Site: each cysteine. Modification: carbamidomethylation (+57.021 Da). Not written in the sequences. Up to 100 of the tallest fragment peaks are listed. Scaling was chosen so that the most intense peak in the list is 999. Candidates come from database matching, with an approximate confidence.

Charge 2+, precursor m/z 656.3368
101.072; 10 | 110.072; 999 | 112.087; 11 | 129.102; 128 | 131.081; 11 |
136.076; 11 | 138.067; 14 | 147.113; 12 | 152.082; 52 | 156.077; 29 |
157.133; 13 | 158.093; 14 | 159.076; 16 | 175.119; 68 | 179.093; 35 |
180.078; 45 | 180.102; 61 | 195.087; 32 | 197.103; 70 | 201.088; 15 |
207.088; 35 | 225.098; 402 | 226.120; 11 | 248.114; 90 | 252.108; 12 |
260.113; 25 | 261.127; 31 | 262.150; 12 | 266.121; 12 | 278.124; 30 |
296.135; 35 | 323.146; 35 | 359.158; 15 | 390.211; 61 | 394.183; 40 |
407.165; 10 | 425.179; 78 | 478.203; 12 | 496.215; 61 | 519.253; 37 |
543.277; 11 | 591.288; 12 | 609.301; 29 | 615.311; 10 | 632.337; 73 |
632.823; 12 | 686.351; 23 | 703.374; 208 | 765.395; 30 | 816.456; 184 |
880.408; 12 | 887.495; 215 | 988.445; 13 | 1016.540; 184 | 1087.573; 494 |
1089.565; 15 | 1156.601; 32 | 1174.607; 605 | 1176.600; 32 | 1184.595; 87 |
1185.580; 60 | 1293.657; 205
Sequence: HSAEAIALEQSR
Estimated probability: 99%
Mods: none; Chemical formula: C54H90N18O20; Bonds covered: 11 of 11; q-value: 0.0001; Protein match: Histone-lysine N-methyltransferase EHMT2 (EHMT2, Q96KQ7); Protein's organism: Homo sapiens; Residues whose order the peaks leave open: none
Fragment ions: 175.119 = y1, 262.150 = y2, 390.211 = y3, 519.253 = y4, 632.337 = y5, 703.374 = y6, 816.456 = y7, 887.495 = y8, 1016.540 = y9, 1087.573 = y10, 1174.607 = y11, 225.098 = b2, 296.135 = b3, 425.179 = b4, 496.215 = b5, 609.301 = b6, 158.093 = y1-NH3, 615.311 = y5-NH3, 686.351 = y6-NH3, 1156.601 = y11-H2O, 207.088 = b2-H2O, 278.124 = b3-H2O, 407.165 = b4-H2O, 478.203 = b5-H2O, 591.288 = b6-H2O, 197.103 = a2, 131.081 = int SA-CO, 159.076 = int SA, 201.088 = int AE, 359.158 = int SAEA, 101.072 = immonium Q, 110.072 = immonium H, 112.087 = immonium R-NH3

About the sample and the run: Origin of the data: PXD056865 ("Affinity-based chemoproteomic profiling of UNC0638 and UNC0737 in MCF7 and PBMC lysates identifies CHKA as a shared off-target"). Sampled organism(s): Homo sapiens. Sample details: strain: MCF7; material: whole cell lysate; extract: affinity pull-down on immobilised UNC0965 (biotinylated UNC0638). The protease used was trypsin. Instrument of acquisition: Q Exactive. Fragment m/z values are singly charged equivalents where a charge could be assigned, and as recorded otherwise.